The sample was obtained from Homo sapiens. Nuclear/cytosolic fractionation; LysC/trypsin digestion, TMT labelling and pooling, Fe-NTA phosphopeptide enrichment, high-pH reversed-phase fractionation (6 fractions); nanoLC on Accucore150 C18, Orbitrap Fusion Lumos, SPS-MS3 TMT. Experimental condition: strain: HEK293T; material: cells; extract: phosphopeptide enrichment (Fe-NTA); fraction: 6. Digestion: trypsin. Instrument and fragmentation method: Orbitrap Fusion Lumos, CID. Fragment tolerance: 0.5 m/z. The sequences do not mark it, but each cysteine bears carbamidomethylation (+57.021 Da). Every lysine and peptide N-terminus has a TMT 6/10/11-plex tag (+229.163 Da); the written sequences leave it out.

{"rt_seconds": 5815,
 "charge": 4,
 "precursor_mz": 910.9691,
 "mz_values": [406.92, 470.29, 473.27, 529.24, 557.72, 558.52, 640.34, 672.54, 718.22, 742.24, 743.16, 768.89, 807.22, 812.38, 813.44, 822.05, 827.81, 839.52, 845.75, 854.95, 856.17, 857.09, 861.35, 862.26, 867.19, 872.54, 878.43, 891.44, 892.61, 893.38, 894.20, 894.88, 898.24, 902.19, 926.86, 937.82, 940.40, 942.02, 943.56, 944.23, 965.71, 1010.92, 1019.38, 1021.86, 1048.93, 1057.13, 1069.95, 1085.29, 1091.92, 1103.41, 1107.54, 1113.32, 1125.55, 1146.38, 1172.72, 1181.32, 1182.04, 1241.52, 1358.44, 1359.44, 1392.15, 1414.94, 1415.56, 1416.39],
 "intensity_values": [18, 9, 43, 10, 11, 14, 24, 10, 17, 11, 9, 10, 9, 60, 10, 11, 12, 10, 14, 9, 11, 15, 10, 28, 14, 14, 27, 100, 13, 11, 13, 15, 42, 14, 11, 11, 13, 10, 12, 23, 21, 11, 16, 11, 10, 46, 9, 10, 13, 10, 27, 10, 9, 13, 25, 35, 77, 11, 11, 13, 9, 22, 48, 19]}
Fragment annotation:
- 473.27: y2 +PK
- 812.38: y5 +PEL
- 406.92: y5++
- 640.34: y9++
- 768.89: y11++ +TR
- 1107.54: b8
- 1103.41: b18++
- 1182.04: b19++ +R
- 1358.44: b22++ +PQE
- 1415.56: b23++ +L
- 891.44: b14-H2O++
- 894.88: b15-H3PO4++
- 1172.72: b19-H2O++
- 813.44: y5 isotope
First choice: LPEQPVDVPS[+79.9663]EIADSSMTRPQELPELPK
ID confidence: 0.55
Lower-ranked matches: LPEQPVDVPSEIADS[+79.9663]SMTRPQELPELPK, 0.25; LPEQPVDVPSEIADSS[+79.9663]MTRPQELPELPK, 0.05
Organism: Homo sapiens